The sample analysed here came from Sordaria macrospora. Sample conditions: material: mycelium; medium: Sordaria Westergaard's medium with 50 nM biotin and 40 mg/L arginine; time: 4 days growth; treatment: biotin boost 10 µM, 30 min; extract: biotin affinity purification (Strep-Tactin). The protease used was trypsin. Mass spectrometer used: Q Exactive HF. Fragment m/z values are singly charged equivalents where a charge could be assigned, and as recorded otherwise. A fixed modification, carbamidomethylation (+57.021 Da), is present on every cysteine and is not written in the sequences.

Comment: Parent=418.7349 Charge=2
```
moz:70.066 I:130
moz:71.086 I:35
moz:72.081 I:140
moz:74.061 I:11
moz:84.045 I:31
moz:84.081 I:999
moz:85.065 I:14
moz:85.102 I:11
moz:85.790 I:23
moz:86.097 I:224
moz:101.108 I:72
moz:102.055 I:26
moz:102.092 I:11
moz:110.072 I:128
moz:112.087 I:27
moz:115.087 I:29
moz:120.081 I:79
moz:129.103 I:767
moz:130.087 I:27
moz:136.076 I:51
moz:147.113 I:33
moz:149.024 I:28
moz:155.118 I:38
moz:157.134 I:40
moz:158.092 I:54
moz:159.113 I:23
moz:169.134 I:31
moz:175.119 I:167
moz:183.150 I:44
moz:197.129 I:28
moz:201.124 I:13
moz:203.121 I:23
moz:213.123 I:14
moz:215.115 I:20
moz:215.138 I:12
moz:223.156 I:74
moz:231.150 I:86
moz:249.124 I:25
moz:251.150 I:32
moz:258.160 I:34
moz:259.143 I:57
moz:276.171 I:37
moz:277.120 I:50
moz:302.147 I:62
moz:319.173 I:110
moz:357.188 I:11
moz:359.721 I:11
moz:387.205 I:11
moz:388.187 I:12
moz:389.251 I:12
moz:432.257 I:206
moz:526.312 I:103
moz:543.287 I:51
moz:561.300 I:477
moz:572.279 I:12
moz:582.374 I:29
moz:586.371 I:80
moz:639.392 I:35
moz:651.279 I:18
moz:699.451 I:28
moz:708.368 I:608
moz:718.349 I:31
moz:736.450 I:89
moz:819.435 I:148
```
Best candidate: KFEISGR (confidence 0.99)
Mods: none
Molecular formula: C37H61N11O11
Mass error: +0.1 ppm
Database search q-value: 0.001
Source protein: NADP-dependent oxidoreductase domain-containing protein (SMACR_00518, A0A8S9A5I5)
Position in protein: 313-319
Species: Sordaria macrospora
Measured neutral mass: 835.455 Da
Residues whose order the peaks leave open: S5-G6
Identified fragments: immonium E-H2O (84.045), immonium K-NH3 (84.081), immonium L/I (86.097), a(1) (101.108), immonium E (102.055), immonium R-NH3 (112.087), immonium F (120.081), y(1)-NH3 (158.092), y(1) (175.119), y(2)-NH3 (215.115), b(2)-H2O (258.160), b(2)-NH3 (259.143), b(2) (276.171), y(3)-NH3 (302.147), y(3) (319.173), b(3)-H2O (387.205), b(3)-NH3 (388.187), y(4) (432.257), y(5)-H2O (543.287), y(5) (561.300), y(6) (708.368)